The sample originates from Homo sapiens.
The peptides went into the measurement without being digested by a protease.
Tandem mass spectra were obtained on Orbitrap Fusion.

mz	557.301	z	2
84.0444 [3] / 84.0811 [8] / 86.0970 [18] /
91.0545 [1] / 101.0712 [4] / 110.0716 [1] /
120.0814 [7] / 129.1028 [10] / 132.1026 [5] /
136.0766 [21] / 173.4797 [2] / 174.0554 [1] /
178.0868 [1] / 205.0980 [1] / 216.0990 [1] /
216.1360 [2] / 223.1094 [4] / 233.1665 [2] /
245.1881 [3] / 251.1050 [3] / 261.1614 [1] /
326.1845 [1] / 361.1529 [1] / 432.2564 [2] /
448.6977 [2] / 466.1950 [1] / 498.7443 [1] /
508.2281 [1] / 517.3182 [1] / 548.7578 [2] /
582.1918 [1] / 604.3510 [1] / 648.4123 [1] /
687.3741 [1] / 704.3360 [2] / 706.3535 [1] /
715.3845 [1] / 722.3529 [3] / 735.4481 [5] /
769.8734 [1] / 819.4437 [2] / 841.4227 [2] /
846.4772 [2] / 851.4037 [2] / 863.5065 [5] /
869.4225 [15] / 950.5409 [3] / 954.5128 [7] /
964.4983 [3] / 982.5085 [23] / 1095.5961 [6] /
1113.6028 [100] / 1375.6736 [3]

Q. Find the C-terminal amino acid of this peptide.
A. Leucine or isoleucine (L/I)

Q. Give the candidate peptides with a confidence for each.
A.
1) YSQSKQFLL (confidence 99%)

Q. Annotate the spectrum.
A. precursor at 1113.6028; b8 at 982.5085; imm(Y) at 136.0766; imm(L/I) at 86.0970; b7 at 869.4225; imm(K-NH3) at 84.0811; imm(F) at 120.0814; a8 at 954.5128; y1 at 132.1026; y7 at 863.5065; y6 at 735.4481; imm(Q) at 101.0712; a2 at 223.1094; b8-H2O at 964.4983; y2 at 245.1881; b6 at 722.3529; imm(Q-NH3) at 84.0444; b2 at 251.1050; y8 at 950.5409; a7 at 841.4227; internal SK at 216.1360; y7^2+ at 432.2564; internal FL-CO at 233.1665; b6-H2O at 704.3360; b7-H2O at 851.4037; y7-NH3 at 846.4772; b4 at 466.1950; y5 at 648.4123; internal SQ at 216.0990; internal FL at 261.1614; internal KQFL at 517.3182; b3-H2O at 361.1529

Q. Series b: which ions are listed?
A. b2, b4, b6, b7 and b8.

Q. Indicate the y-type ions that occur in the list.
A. y1, y2, y5, y6, y7 and y8.